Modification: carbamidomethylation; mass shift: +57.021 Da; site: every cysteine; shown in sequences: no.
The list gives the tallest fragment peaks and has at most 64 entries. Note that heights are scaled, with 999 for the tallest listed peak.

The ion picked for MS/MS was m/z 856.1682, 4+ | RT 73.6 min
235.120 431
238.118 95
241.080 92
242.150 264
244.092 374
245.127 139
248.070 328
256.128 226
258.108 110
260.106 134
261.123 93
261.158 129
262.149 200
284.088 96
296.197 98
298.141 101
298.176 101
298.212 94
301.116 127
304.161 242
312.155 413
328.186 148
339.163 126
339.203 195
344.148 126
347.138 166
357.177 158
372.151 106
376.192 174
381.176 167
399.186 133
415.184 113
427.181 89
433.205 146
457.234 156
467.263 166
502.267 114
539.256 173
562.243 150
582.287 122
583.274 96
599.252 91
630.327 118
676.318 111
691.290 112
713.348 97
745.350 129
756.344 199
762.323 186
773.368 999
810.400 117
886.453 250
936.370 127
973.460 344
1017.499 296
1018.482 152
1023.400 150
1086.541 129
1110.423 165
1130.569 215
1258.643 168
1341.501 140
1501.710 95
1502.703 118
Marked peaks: 242.150 is internal-GAL; 245.127 is y2-17; 258.108 is internal-EGA; 261.123 is b2; 262.149 is y2; 301.116 is internal-NEG; 339.203 is internal-PQL; 344.148 is internal-DLD; 347.138 is internal-VSC; 357.177 is internal-LQD; 372.151 is b3-17; 376.192 is y3; 467.263 is internal-PQLQ; 502.267 is b4; 539.256 is y4; 582.287 is internal-PQLQD; 599.252 is internal-PHYNS; 630.327 is b5; 676.318 is y5; 745.350 is b6; 756.344 is y6-17; 773.368 is y6; 886.453 is y7; 973.460 is b8; 1017.499 is y8; 1086.541 is b9; 1130.569 is y9; 1258.643 is y11; 1501.710 is y13; 1502.703 is y13 13C
Proposed sequence: YPQLQDLDLFVSCVEINEGALMLPHYNSR
Posterior probability: 0.99
Other candidates: none in contention
Elemental formula: C152H233N39O47S2
Precursor mass error: -1.3 ppm
Backbone bonds with an ion: 16 of 28
Observed mass: 3420.644 Da

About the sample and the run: Proteolytic enzyme: trypsin. Fragmentation | HCD.